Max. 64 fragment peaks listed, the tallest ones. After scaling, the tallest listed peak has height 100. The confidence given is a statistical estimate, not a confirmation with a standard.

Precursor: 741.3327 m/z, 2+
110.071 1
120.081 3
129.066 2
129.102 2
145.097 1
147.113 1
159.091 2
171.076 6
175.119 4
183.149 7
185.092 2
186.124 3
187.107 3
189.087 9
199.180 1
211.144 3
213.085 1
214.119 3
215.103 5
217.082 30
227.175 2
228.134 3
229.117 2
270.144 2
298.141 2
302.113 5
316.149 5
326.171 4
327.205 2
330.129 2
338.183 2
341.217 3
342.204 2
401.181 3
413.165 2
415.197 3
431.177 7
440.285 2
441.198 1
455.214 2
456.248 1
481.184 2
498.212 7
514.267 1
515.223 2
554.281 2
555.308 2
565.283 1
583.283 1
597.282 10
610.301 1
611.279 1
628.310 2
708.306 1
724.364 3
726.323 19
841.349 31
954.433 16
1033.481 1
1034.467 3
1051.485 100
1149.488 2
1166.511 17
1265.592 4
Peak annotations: y1 at 175.119 | y2 at 338.183 | y3 at 498.212 | y4 at 597.282 | y5 at 726.323 | y6 at 841.349 | y7 at 954.433 | y8 at 1051.485 | y9 at 1166.511 | y10 at 1265.592 | b2 at 217.082 | b3 at 316.149 | b4 at 431.177 | y3-NH3 at 481.184 | y5-H2O at 708.306 | y8-H2O at 1033.481 | y8-NH3 at 1034.467 | y9-NH3 at 1149.488 | b3-H2O at 298.141 | b4-H2O at 413.165 | a2 at 189.087 | int PL-CO at 183.149 | int DP-CO at 185.092 | int DV-CO at 187.107 | int PL at 211.144 | int DP at 213.085 | int DV at 215.103 | int LD at 229.117 | int DPL at 326.171 | int DVD at 330.129 | int DPLD at 441.198 | int PLDE at 455.214 | int PLDEV at 554.281
Possible sequences: {"TDVDPLDEVC(+57.02)YR": 0.99}
Modifications: carbamidomethylation on C10
Share of listed intensity explained: 82%
Observed mass: 1480.651 Da
Order taken from the database: T1-D2

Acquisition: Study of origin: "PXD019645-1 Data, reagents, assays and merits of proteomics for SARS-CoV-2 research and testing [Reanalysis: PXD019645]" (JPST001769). Digestion protease: trypsin. Acquisition was done on Orbitrap Fusion Lumos.